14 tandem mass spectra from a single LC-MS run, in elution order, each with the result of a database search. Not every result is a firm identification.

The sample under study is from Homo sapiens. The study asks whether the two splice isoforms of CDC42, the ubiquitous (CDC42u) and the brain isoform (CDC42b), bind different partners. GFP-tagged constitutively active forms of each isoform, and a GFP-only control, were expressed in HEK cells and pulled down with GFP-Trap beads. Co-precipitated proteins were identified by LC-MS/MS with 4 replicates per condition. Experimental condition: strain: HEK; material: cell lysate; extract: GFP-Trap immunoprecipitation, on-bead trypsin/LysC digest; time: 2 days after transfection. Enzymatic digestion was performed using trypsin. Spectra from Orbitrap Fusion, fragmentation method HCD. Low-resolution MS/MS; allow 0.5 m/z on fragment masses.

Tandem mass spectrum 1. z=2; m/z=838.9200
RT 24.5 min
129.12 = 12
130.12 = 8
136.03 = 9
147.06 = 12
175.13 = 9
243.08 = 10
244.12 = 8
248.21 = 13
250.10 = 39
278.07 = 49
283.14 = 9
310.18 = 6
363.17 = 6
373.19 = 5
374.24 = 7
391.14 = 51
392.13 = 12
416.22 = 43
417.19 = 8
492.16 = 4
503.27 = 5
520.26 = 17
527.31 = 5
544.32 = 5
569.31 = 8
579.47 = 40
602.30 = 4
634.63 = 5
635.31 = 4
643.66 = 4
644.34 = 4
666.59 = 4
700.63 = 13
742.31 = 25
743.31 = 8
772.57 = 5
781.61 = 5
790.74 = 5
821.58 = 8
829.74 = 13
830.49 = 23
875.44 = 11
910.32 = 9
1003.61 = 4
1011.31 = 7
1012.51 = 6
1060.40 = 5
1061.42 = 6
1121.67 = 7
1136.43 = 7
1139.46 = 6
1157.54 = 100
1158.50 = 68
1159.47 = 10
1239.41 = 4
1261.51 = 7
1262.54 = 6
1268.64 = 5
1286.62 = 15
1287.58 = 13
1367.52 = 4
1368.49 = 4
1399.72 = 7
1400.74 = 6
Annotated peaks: 147.06 -> y1 +K | 248.21 -> y2 +T | 416.22 -> y4 +PA | 544.32 -> y5 +Q | 875.44 -> y8 +ECV | 1003.61 -> y9 +K | 1060.40 -> y10 +G | 1157.54 -> y11 +P | 579.47 -> y11^2+ | 1286.62 -> y12 +E | 1399.72 -> y13 +L | 700.63 -> y13^2+ | 278.07 -> b2 +NY | 391.14 -> b3 +L | 520.26 -> b4 +E | 1261.51 -> b11 | 129.12 -> y1-18 | 527.31 -> y5-17 | 1139.46 -> y11-18 | 1268.64 -> y12-18 | 373.19 -> b3-18 | 374.24 -> b3-17 | 503.27 -> b4-17 | 250.10 -> a2 | 363.17 -> a3 | 492.16 -> a4 | 829.74 -> p-18^2+ | 136.03 -> Y immonium | 392.13 -> b3 iso1 | 417.19 -> y4 iso1 | 1158.50 -> y11 iso1 | 1262.54 -> b11 iso1 | 1287.58 -> y12 iso1 | 1400.74 -> y13 iso1
Candidates:
* NYLEPGKECVQPATK | probable, 90%

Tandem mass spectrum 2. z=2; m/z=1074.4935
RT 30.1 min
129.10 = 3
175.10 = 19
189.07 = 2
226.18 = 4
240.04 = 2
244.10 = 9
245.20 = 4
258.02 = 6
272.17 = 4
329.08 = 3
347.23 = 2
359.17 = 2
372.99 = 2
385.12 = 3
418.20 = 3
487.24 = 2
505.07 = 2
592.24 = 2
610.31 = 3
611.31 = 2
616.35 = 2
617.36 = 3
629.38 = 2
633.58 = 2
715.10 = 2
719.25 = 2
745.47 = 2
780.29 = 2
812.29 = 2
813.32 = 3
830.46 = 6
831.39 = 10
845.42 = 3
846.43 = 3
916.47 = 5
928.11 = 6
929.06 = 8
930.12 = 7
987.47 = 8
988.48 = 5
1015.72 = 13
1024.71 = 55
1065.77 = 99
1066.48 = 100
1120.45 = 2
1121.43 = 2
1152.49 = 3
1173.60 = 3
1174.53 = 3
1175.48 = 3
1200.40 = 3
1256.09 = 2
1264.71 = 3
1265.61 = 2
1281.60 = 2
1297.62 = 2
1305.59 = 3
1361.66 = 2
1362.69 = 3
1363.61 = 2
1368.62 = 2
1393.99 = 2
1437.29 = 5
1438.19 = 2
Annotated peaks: 175.10 -> y1 +R | 617.36 -> y5 | 745.47 -> y6 +Q | 226.18 -> b2 +KP | 987.47 -> b18^2+ | 610.31 -> b7-17 | 1065.77 -> p-18^2+ | 1066.48 -> p-17^2+
Candidates:
* KPVSASGKEM[+15.9949]DWAQMACHR | favoured, 75%
* KPVSASGKEMDWAQM[+15.9949]ACHR | outside chance, 10%
The doubt is over which residue is modified.

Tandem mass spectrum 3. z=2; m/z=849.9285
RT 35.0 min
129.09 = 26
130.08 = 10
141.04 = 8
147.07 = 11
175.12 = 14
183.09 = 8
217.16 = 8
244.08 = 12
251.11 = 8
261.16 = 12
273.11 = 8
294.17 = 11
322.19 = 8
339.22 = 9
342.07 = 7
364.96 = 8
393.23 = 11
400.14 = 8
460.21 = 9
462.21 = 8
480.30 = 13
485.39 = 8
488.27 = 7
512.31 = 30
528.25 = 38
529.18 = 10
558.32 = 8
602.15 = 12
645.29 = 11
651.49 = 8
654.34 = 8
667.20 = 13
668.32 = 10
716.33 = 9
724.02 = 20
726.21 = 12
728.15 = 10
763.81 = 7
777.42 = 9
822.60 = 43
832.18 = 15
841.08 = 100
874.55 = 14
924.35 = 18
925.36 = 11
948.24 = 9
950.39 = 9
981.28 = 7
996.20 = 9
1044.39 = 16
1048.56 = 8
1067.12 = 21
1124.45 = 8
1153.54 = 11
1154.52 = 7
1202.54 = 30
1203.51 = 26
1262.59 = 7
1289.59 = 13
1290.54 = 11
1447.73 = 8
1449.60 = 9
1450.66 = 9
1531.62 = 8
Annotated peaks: 147.07 -> y1 +K | 261.16 -> y2 +N | 528.25 -> y5 +PGL | 716.33 -> y7 +ST | 874.55 -> y9 +AS | 1202.54 -> y12 +PCQ | 1289.59 -> y13 +S | 645.29 -> y13^2+ | 339.22 -> b3 +QPL | 129.09 -> y1-18 | 244.08 -> y2-17 | 322.19 -> b3-17 | 393.23 -> b4-17 | 480.30 -> b5-17 | 1153.54 -> b12-18 | 841.08 -> p-18^2+ | 529.18 -> y5 iso1 | 1203.51 -> y12 iso1 | 1290.54 -> y13 iso1
Candidates:
* QPLASPCQASSTPGLNK | probable, 90%

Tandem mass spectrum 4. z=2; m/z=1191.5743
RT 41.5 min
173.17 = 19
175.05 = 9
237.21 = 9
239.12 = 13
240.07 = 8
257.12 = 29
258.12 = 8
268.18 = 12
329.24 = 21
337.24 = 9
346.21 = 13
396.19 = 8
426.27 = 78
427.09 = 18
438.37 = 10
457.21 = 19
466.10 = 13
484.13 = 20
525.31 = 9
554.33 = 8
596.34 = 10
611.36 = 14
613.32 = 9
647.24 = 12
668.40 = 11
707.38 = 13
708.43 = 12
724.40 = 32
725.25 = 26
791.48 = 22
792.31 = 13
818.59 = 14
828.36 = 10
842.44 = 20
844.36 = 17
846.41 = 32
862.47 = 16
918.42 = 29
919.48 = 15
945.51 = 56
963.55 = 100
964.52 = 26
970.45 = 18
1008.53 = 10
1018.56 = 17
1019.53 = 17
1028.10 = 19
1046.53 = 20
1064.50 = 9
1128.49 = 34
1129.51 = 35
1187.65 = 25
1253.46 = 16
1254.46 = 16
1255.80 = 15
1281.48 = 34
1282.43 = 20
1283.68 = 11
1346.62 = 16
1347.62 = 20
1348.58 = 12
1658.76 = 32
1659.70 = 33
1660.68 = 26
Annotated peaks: 175.05 -> y1 +R | 426.27 -> y4 +PPG | 668.40 -> y7 +GGQ | 842.44 -> y9 +SS | 970.45 -> y10 +Q | 1346.62 -> y14 | 1658.76 -> y17 +PSQ | 963.55 -> y20^2+ +PGL | 457.21 -> b4 | 724.40 -> b7 +PGL | 707.38 -> b7-17 | 1018.56 -> b10-18 | 173.17 -> a2 | 1008.53 -> a10 | 329.24 -> y3 or b3 | 554.33 -> y5 or b5 | 611.36 -> y6 or b6 | 427.09 -> y4 iso1 | 1659.70 -> y17 iso1
Candidates:
* SLQQPGLPSQSCSVQSSGGQPPGR | probable, 90%

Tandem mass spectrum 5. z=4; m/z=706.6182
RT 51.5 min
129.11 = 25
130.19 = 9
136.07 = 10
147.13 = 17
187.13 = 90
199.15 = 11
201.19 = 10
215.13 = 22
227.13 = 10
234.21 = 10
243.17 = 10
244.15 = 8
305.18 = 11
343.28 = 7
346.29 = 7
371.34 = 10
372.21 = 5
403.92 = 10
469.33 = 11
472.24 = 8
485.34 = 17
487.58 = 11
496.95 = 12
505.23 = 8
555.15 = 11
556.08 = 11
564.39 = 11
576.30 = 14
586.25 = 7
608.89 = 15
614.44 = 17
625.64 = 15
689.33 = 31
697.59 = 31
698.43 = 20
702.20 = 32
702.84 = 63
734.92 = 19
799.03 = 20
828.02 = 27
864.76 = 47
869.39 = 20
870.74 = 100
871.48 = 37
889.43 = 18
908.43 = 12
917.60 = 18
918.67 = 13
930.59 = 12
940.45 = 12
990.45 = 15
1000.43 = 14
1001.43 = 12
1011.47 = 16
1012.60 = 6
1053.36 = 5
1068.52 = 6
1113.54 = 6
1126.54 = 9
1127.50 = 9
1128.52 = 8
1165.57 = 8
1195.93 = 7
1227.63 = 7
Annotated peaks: 147.13 -> y1 +K | 234.21 -> y2 +S | 305.18 -> y3 +A | 505.23 -> y5 +AE | 576.30 -> y6 +A | 689.33 -> y7 +L | 889.43 -> y9 +EA | 990.45 -> y10 +T | 1127.50 -> y11 +H | 564.39 -> y11^2+ | 799.03 -> y15^2+ | 608.89 -> y17^3+ +LN | 828.02 -> y22^3+ | 870.74 -> y23^3+ +Q | 215.13 -> b2 +TL | 343.28 -> b3 +Q | 1000.43 -> b8 | 1113.54 -> b9 +L | 1227.63 -> b10 +N | 917.60 -> b15^2+ | 1068.52 -> b18^2+ +TEA | 1195.93 -> b21^2+ +LAA | 129.11 -> y1-18 | 871.48 -> y9-18 | 187.13 -> a2 | 734.92 -> b12^2+ or y14^2+ | 908.43 -> b15-18^2+ or y24^3+ | 702.20 -> p-18^4+ | 1128.52 -> y11 iso1
Candidates:
* TLQQEREDLNKLEVHTEALAAEASK | secure, 99%

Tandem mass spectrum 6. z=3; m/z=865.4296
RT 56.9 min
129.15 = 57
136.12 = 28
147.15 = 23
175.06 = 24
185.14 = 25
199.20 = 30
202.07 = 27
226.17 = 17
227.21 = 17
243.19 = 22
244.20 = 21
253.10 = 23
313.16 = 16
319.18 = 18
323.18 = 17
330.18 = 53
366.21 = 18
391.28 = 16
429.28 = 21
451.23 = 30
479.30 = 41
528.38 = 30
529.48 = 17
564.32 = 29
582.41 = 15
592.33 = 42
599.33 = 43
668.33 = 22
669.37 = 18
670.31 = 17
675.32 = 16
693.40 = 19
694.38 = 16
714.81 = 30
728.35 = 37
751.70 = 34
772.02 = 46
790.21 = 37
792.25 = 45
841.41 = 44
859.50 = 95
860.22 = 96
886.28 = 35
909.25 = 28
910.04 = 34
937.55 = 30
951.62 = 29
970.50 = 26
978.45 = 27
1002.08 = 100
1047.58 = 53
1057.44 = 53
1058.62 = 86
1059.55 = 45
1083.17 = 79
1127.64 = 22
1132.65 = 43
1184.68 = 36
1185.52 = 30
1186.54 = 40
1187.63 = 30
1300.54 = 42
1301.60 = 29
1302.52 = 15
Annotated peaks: 175.06 -> y1 +R | 391.28 -> y3 +LC | 528.38 -> y4 +H | 599.33 -> y5 +A | 728.35 -> y6 +E | 841.41 -> y7 +L | 970.50 -> y8 +E | 1057.44 -> y9 +S | 1186.54 -> y10 +E | 1300.54 -> y11 +N | 714.81 -> y12^2+ +K | 772.02 -> y13^2+ +N | 886.28 -> y15^2+ +ID | 951.62 -> y16^2+ +M | 1002.08 -> y17^2+ +T | 668.33 -> y17^3+ | 1058.62 -> y18^2+ +L | 751.70 -> y19^3+ +H | 1184.68 -> y20^2+ +D | 790.21 -> y20^3+ | 227.21 -> b2 +IL | 479.30 -> b4 +DH | 592.33 -> b5 +L | 693.40 -> b6 +T | 937.55 -> b8 +MI | 675.32 -> b6-18 | 199.20 -> a2 | 451.23 -> a4 | 564.32 -> a5 | 859.50 -> p-18^3+ | 1187.63 -> y10 iso1 | 1301.60 -> y11 iso1
Candidates:
* ILDHLTMIDNKNESELEAHLCR | probable, 90%

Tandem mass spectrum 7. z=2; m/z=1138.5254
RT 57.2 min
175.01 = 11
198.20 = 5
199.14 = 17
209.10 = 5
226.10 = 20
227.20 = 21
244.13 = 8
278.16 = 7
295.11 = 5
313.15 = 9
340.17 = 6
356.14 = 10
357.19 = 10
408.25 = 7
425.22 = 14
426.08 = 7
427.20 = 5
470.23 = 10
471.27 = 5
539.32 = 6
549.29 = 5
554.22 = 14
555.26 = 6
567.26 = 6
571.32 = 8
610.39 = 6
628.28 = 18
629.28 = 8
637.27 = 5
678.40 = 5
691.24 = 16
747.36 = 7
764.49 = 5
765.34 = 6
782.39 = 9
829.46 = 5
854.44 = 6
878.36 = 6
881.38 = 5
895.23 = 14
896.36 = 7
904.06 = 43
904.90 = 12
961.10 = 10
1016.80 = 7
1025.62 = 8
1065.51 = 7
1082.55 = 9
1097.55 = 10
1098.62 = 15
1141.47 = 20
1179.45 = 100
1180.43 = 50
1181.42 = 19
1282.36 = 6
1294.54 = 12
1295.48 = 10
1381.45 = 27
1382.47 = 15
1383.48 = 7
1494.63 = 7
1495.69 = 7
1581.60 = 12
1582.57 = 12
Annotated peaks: 175.01 -> y1 +R | 278.16 -> y2 +C | 425.22 -> y3 +F | 554.22 -> y4 +E | 691.24 -> y5 +H | 854.44 -> y6 +Y | 1082.55 -> y8 +NN | 1179.45 -> y9 +P | 1294.54 -> y10 +D | 1381.45 -> y11 +S | 1494.63 -> y12 +L | 1581.60 -> y13 +S | 904.06 -> y15^2+ +PQ | 961.10 -> y16^2+ +N | 1025.62 -> y17^2+ +E | 227.20 -> b2 +IL | 356.14 -> b3 +E | 470.23 -> b4 +N | 567.26 -> b5 +P | 782.39 -> b7 +QS | 1097.55 -> b10 +LSD | 408.25 -> y3-17 | 1065.51 -> y8-17 | 209.10 -> b2-18 | 549.29 -> b5-18 | 678.40 -> b6-17 | 764.49 -> b7-18 | 765.34 -> b7-17 | 878.36 -> b8-17 | 199.14 -> a2 | 539.32 -> a5 | 555.26 -> y4 iso1 | 1180.43 -> y9 iso1 | 1295.48 -> y10 iso1 | 1382.47 -> y11 iso1 | 1495.69 -> y12 iso1 | 1582.57 -> y13 iso1
Candidates:
* ILENPQSLSDPNNYHEFCR | probable, 90%

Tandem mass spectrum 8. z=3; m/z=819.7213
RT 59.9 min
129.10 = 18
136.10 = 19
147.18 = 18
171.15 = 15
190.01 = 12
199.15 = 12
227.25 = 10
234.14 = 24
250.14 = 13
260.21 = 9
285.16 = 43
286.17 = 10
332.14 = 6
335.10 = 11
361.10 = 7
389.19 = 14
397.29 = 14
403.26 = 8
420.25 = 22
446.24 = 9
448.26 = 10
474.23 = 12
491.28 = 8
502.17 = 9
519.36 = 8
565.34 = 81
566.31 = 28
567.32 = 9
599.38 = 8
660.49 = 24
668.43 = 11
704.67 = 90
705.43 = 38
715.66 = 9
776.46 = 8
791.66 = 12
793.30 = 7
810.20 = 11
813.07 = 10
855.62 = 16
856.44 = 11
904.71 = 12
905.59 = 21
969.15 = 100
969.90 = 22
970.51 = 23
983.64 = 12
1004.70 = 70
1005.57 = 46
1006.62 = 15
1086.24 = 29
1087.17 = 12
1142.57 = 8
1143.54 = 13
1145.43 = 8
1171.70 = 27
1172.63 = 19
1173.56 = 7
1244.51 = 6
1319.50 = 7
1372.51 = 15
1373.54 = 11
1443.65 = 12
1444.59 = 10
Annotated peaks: 147.18 -> y1 +K | 234.14 -> y2 +S | 397.29 -> y3 +Y | 199.15 -> y3^2+ | 565.34 -> y5 +PA | 793.30 -> y7 +ID | 171.15 -> b2 +LG | 285.16 -> b3 +N | 448.26 -> b4 +Y | 519.36 -> b5 +A | 260.21 -> b5^2+ | 129.10 -> y1-18 | 776.46 -> y7-17 | 502.17 -> b5-17 | 420.25 -> a4 | 491.28 -> a5 | 136.10 -> Y immonium | 566.31 -> y5 iso1
Candidates:
* LGNYAGAVQDCERAICIDPAYSK | probable, 90%

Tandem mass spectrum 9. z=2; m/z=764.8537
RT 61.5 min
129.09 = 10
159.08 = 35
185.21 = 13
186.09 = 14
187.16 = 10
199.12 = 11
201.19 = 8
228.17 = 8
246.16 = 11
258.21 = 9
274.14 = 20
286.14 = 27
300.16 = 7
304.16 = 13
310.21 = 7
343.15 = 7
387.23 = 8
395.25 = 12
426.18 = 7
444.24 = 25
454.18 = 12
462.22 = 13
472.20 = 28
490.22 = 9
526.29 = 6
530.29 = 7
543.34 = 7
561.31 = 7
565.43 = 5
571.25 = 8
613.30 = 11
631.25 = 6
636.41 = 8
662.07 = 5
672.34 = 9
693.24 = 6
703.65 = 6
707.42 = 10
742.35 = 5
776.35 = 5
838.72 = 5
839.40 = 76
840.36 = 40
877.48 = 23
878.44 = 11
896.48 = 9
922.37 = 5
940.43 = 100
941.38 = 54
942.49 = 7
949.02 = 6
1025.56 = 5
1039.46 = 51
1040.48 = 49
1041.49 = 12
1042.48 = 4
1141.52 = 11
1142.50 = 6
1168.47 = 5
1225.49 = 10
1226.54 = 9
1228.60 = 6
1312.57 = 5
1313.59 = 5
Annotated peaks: 310.21 -> y2 +YK | 526.29 -> y4 +CL | 613.30 -> y5 +S | 742.35 -> y6 +E | 839.40 -> y7 +P | 940.43 -> y8 +T | 1039.46 -> y9 +V | 1225.49 -> y10 +W | 1312.57 -> y11 +S | 304.16 -> b3 +ESS | 490.22 -> b4 +W | 129.09 -> y1-18 | 922.37 -> y8-18 | 199.12 -> b2-18 | 286.14 -> b3-18 | 472.20 -> b4-18 | 571.25 -> b5-18 | 672.34 -> b6-18 | 462.22 -> a4 | 561.31 -> a5 | 159.08 -> W immonium | 840.36 -> y7 iso1 | 941.38 -> y8 iso1 | 1226.54 -> y10 iso1
Candidates:
* ESSWVTPESCLYK | probable, 90%

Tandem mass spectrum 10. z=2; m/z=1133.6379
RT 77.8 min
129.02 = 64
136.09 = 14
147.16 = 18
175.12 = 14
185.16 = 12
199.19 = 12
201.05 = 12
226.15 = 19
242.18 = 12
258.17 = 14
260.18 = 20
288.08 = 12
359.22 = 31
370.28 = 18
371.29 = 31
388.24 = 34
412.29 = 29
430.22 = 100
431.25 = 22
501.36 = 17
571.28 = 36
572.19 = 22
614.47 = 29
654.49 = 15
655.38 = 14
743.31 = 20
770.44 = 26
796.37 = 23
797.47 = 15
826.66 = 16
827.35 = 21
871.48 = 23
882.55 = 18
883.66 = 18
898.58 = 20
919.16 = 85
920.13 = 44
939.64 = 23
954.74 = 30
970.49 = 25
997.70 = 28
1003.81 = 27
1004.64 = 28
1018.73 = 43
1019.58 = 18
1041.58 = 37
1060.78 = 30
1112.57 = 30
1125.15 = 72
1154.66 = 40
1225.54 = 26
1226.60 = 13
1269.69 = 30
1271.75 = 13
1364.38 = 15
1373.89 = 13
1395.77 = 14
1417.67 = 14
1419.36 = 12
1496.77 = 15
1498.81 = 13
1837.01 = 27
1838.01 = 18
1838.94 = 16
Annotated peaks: 147.16 -> y1 +K | 260.18 -> y2 +L | 388.24 -> y3 +Q | 501.36 -> y4 +L | 614.47 -> y5 +L | 743.31 -> y6 +E | 871.48 -> y7 +Q | 970.49 -> y8 +V | 1041.58 -> y9 +A | 1154.66 -> y10 +I | 1269.69 -> y11 +D | 1496.77 -> y13 +QV | 1837.01 -> y16 +PKD | 919.16 -> y16^2+ | 954.74 -> y17^2+ +A | 1018.73 -> y18^2+ +K | 359.22 -> b3 +TEK | 430.22 -> b4 +A | 655.38 -> b6 +PK | 770.44 -> b7 +D | 898.58 -> b8 +Q | 997.70 -> b9 +V | 1112.57 -> b10 +D | 1225.54 -> b11 +I | 1395.77 -> b13 +AV | 1060.78 -> b19^2+ | 129.02 -> y1-18 | 242.18 -> y2-18 | 370.28 -> y3-18 | 412.29 -> b4-18 | 431.25 -> b4 iso1 | 1226.60 -> b11 iso1 | 1838.01 -> y16 iso1
Candidates:
* TEKAPKDQVDIAVQELLQLK | secure, 99%

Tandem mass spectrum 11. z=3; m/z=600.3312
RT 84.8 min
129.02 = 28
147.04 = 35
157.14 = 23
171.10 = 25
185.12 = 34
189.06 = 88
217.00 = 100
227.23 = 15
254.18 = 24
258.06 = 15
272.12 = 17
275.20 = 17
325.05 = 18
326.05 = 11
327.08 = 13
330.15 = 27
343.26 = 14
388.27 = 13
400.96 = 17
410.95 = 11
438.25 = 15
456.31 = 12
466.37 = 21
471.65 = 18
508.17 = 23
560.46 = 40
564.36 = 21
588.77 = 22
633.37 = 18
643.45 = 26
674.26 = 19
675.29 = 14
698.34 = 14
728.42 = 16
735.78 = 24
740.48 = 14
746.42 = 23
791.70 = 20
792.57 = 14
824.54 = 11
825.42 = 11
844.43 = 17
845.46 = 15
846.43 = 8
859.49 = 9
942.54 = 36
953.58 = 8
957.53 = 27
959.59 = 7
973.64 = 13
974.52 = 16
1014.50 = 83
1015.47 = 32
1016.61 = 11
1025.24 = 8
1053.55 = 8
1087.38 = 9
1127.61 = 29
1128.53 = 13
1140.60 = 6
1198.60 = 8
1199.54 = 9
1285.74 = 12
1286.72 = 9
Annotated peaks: 147.04 -> y1 +K | 275.20 -> y2 +K | 388.27 -> y3 +L | 698.34 -> y5 +FY | 957.53 -> y8 +GCV | 1014.50 -> y9 +G | 1127.61 -> y10 +L | 564.36 -> y10^2+ | 1198.60 -> y11 +A | 1285.74 -> y12 +S | 643.45 -> y12^2+ | 217.00 -> b2 +SE | 330.15 -> b3 +L | 189.06 -> a2 | 1015.47 -> y9 iso1 | 1128.53 -> y10 iso1 | 1286.72 -> y12 iso1
Candidates:
* SELALSALGGCVFYLKK | probable, 90%

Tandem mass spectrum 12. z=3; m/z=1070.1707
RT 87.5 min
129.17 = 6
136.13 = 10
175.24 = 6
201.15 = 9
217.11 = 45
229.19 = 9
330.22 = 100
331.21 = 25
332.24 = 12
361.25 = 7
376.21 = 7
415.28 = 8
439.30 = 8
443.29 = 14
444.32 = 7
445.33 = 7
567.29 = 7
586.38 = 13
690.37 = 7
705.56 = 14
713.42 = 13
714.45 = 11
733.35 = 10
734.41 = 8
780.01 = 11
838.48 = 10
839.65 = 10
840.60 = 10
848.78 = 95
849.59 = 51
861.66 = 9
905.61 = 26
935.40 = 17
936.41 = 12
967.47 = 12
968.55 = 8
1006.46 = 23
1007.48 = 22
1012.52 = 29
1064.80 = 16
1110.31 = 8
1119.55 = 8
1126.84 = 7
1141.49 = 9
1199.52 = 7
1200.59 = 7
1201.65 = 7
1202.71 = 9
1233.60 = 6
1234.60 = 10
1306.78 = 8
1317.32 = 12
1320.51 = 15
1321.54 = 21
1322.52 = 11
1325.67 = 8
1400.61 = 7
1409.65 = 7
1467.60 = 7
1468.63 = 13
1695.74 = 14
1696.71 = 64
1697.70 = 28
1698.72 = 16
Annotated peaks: 439.30 -> y3 +YEK | 567.29 -> y4 +Q | 376.21 -> y6^2+ +AL | 838.48 -> y7 +S | 967.47 -> y8 +E | 1199.52 -> y10 +TM | 1400.61 -> y12 +SN | 1317.32 -> y22^2+ | 713.42 -> b6 | 780.01 -> b13^2+ | 861.66 -> b14^2+ +Y | 1321.54 -> b23^2+ | 1467.60 -> b25^2+ +QY | 129.17 -> y1-18 | 733.35 -> y6-18 | 1201.65 -> a10 | 136.13 -> Y immonium | 1200.59 -> y10 iso1
Candidates:
* LAFLMHSWKDTLDYSSNTMESALQYEK | secure, 99%

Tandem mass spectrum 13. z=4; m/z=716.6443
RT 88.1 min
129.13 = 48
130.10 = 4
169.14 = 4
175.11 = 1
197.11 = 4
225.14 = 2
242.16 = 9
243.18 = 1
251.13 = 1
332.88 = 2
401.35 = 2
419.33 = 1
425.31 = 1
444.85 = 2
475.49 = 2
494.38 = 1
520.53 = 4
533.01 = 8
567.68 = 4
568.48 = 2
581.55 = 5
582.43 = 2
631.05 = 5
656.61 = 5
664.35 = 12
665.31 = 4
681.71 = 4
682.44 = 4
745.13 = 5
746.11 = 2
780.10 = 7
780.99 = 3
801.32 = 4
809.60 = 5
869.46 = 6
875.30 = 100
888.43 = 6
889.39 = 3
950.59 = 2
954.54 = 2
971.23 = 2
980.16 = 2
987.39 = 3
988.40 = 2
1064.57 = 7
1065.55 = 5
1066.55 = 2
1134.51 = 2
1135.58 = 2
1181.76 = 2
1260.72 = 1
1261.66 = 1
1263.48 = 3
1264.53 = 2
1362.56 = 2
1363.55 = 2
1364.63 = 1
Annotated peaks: 664.35 -> y6 | 888.43 -> y8 +SH | 444.85 -> y8^2+ | 987.39 -> y9 +V | 1362.56 -> y12 +VEF | 681.71 -> y12^2+ | 780.10 -> y14^2+ +PV | 520.53 -> y14^3+ | 809.60 -> y21^3+ | 242.16 -> b2 +LK | 225.14 -> b2-17 | 665.31 -> y6 iso1 | 889.39 -> y8 iso1 | 988.40 -> y9 iso1 | 1363.55 -> y12 iso1
Candidates:
* LKPVELRELLNPVVEFVSHPSTTCR | probable, 90%

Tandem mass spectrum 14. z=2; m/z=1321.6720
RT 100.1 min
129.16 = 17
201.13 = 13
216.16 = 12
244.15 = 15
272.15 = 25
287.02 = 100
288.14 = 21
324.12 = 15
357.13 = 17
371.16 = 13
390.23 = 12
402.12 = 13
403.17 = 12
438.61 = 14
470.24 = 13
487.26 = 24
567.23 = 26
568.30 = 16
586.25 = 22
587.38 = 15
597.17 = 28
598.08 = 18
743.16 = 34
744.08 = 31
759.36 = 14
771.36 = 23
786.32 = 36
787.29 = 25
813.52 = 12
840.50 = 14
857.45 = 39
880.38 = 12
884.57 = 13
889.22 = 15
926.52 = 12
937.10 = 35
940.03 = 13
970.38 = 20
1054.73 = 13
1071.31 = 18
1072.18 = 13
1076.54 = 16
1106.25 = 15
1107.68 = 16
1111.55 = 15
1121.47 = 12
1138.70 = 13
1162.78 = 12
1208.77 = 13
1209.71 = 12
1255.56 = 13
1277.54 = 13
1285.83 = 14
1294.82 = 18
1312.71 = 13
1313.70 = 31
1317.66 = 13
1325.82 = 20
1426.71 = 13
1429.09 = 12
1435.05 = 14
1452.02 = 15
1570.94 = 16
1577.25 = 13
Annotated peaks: 272.15 -> y2 +PR | 487.26 -> y4 +NT | 786.32 -> y6 +WI | 857.45 -> y7 +A | 970.38 -> y8 +L | 1107.68 -> y9 +H | 1208.77 -> y10 +T | 1570.94 -> y13 +SQF | 1071.31 -> y19^2+ | 771.36 -> b8 | 470.24 -> y4-17 | 597.17 -> b6-18 | 840.50 -> b9-18 or y7-17 | 1312.71 -> p-18^2+ | 1209.71 -> y10 iso1
Candidates:
* LGCEVLGVSVDSQFTHLAWINTPR | probable, 90%